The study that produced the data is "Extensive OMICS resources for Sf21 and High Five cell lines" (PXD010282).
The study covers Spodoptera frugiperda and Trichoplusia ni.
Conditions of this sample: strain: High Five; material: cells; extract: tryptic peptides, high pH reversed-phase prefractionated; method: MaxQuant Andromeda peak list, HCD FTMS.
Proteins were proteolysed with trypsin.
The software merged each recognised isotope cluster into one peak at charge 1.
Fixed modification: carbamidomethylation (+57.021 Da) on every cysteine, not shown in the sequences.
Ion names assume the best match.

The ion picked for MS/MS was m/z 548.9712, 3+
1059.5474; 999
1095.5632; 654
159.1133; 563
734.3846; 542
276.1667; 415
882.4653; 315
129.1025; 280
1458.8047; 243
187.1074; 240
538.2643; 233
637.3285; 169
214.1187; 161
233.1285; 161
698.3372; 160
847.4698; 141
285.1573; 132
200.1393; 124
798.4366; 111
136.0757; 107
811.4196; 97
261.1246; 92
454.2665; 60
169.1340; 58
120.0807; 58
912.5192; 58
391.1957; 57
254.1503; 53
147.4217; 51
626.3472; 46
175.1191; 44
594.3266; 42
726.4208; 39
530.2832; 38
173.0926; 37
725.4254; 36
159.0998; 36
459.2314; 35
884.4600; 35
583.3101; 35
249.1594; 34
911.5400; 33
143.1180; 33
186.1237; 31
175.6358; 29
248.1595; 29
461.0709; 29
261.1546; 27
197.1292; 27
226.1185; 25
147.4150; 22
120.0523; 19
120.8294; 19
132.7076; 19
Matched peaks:
175.1191 → y1 +R
276.1667 → y2 +T
391.1957 → y3 +D
538.2643 → y4 +F
637.3285 → y5 +V
734.3846 → y6 +P
847.4698 → y7 +I
1059.5474 → y9 +PD
530.2832 → y9^2+
594.3266 → y10^2+ +K
1458.8047 → y13 +VTA
187.1074 → b2 +SV
798.4366 → b8
261.1246 → y4-NH3^2+
159.1133 → a2
169.1340 → internal-PV-CO
173.0926 → internal-TA
197.1292 → internal-PV
200.1393 → internal-AK
454.2665 → internal-KPDI
120.0807 → imm(F)
ID: SVVTAKPDIPVFDTR [99%]
Molecular formula: C74H121N19O23
Theoretical neutral mass: 1643.8883 Da
Error: +2.1 ppm
Intensity explained: 60%
Protein: Hemolin (LOC113502124, A0A7E5WF33)
Protein positions: 1007-1021
Species: Trichoplusia ni
Observed mass: 1643.892 Da